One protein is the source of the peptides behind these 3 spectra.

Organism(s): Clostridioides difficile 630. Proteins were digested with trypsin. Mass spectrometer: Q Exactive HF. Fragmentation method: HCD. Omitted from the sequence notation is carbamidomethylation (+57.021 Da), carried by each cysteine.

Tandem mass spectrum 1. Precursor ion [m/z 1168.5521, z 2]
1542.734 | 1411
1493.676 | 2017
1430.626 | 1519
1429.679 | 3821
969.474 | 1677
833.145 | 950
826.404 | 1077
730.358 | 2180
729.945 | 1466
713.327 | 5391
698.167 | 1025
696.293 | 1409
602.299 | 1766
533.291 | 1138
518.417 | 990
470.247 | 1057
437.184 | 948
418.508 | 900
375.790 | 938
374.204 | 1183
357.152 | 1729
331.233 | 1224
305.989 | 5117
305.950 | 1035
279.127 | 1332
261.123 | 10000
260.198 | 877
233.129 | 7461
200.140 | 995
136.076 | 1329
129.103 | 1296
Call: PYINNQIFTEM(+15.99)YCLSDALK
Probability correct: 0.99
Next best: none
Annotation: 261.123 is b2, 233.129 is a2, 713.327 is b6-NH3, 1429.679 is y12-CH4SO, 730.358 is b6, 1493.676 is y12, 602.299 is b5, 357.152 is int NNQ, 969.474 is y8, 136.076 is imm(Y), 129.103 is y1-H2O, 331.233 is y3, 374.204 is b3, 533.291 is y5, 826.404 is b7-NH3, 470.247 is b4-H2O, 437.184 is int YCL, 260.198 is y2

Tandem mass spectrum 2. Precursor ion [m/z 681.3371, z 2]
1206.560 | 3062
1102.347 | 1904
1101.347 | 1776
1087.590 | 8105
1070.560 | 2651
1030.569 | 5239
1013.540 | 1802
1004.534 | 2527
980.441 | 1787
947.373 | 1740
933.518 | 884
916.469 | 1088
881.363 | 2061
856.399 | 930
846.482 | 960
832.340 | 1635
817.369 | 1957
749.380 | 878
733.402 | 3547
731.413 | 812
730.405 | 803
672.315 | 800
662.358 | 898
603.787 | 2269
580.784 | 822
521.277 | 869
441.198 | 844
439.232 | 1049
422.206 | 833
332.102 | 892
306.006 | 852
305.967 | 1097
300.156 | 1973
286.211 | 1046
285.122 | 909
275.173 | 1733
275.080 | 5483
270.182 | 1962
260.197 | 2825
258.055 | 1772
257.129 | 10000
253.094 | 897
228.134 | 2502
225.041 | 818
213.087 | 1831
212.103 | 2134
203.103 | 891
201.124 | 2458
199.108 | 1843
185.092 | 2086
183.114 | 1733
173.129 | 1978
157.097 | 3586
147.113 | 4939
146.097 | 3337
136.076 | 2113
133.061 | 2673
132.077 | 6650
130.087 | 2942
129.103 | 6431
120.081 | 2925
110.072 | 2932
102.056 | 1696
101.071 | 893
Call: NCGPSLARPYIN
Probability correct: 0.99
Next best: none
Annotation: 1087.590 is y10, 275.080 is b2, 1030.569 is y9, 733.402 is y6, 133.061 is y1, 1070.560 is y10-NH3, 228.134 is y2-H2O, 136.076 is imm(Y), 1013.540 is y9-NH3, 258.055 is b2-NH3, 846.482 is y7, 856.399 is b8, 662.358 is y5, 332.102 is b3, 933.518 is y8

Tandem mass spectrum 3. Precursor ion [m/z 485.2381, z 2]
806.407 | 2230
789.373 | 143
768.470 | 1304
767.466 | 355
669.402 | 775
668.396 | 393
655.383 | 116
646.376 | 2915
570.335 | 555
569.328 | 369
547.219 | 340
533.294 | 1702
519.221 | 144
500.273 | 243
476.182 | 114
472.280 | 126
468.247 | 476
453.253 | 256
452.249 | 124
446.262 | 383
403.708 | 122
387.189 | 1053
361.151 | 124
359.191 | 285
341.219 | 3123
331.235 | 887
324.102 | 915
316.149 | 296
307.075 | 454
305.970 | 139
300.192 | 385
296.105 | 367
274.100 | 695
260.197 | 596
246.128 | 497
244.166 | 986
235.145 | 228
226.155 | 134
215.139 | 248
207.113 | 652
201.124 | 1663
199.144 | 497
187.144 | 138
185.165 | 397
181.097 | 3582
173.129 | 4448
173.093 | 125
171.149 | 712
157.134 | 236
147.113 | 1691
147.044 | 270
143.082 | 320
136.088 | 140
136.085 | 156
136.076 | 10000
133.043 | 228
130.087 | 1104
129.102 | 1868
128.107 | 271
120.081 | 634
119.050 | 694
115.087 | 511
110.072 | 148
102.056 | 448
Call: YCLSDALK
Probability correct: 0.99
Next best: none
Annotation: 136.076 is imm(Y), 173.129 is int LS-CO, 646.376 is y6, 806.407 is y7, 129.102 is y1-H2O, 533.294 is y5, 147.113 is y1, 201.124 is int LS, 130.087 is y1-NH3, 387.189 is int LSDA, 324.102 is b2, 331.235 is y3, 260.197 is y2, 446.262 is y4, 296.105 is a2, 316.149 is int LSD, 133.043 is imm(C(cam)), 361.151 is int CLS, 403.708 is y7++, 476.182 is int CLSD

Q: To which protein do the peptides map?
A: Spore coat protein (CD630_23990, Q181Y3).

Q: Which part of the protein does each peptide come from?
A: NCGPSLARPYIN (11-22), PYINNQIFTEMYCLSDALK (19-37), YCLSDALK (30-37).

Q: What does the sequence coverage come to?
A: covered=27; length=69 residues; coverage=39%